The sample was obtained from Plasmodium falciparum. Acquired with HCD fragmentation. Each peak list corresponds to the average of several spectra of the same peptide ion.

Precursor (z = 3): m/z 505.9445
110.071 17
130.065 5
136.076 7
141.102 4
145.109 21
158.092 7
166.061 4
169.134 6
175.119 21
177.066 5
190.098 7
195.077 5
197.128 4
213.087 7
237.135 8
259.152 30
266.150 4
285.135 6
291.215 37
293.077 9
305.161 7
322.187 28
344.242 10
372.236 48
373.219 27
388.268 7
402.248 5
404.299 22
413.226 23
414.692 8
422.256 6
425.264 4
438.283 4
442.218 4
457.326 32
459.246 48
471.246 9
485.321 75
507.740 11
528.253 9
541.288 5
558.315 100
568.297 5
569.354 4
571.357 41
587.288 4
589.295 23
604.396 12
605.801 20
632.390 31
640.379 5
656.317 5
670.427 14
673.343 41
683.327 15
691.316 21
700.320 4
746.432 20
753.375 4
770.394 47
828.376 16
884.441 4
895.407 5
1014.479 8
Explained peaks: 110.071 (immonium H), 145.109 (whole tag), 158.092 (y1-NH3), 175.119 (y1), 213.087 (int PD), 237.135 (int VH), 259.152 (b1), 285.135 (int HF), 305.161 (y2-NH3), 322.187 (y2), 344.242 (a2), 372.236 (b2), 442.218 (y3-NH3), 457.326 (a3), 459.246 (y3), 485.321 (b3), 507.740 (y8-NH3++), 541.288 (y4-NH3), 558.315 (y4), 604.396 (a4), 632.390 (b4), 656.317 (y5-NH3), 673.343 (y5), 746.432 (b5), 753.375 (y6-NH3), 770.394 (y6), 884.441 (y7), 1014.479 (y8-NH3)
First choice: [iTRAQ4plex]-NLLFNPDVHFR
Chance of being right: 99%
Elemental formula: C68[13C]3H106N19[15N]O17; Intensity explained: 62%; Bonds covered: 10 of 10